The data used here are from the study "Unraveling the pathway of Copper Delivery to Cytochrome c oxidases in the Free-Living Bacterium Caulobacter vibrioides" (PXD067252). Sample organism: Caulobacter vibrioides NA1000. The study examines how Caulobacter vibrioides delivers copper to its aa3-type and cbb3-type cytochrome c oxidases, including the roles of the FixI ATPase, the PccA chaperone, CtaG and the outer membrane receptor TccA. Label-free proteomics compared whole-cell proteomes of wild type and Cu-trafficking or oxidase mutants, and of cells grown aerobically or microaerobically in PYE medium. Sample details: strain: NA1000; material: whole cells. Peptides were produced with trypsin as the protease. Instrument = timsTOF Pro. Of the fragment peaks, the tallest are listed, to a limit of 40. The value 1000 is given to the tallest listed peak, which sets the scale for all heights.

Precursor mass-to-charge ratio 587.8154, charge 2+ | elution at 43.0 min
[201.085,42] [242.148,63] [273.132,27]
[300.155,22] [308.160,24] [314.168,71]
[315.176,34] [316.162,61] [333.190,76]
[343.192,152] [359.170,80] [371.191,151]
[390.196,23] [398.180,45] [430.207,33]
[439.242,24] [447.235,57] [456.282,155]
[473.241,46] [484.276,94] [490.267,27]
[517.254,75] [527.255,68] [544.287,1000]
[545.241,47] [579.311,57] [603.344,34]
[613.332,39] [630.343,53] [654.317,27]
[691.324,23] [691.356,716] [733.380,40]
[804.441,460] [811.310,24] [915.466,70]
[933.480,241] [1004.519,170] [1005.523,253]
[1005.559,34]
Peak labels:
| m/z | ion |
|---|---|
| 333.19 | y2 +WK |
| 447.24 | y3 +N |
| 544.29 | y4 +P |
| 691.36 | y5 +F |
| 804.44 | y6 +L |
| 933.48 | y7 +E |
| 1004.52 | y8 +A |
| 242.15 | b3 +GLA |
| 371.19 | b4 +E |
| 484.28 | b5 +L |
| 316.16 | y2-NH3 |
| 430.21 | y3-NH3 |
| 527.26 | y4-NH3 |
| 915.47 | y7-H2O |
| 613.33 | b6-H2O |
| 456.28 | a5 |
| 201.09 | AE internal |
| 314.17 | LAE internal |
| 359.17 | FPN internal |
| 398.18 | PNW internal |
Top hit: GLAELFPNWK
Assignment confidence: 0.99
Calculated mass: 1173.6182 Da | Precursor mass error: -1.7 ppm | Cleavages seen: 7 of 9 | Source protein: Electron transfer flavoprotein-ubiquinone oxidoreductase (fzeA, A0A0H3C7Z9) | Location: 66-75 | Neutral mass: 1173.616 Da | Residues the ladder does not order: G1-L2, W9-K10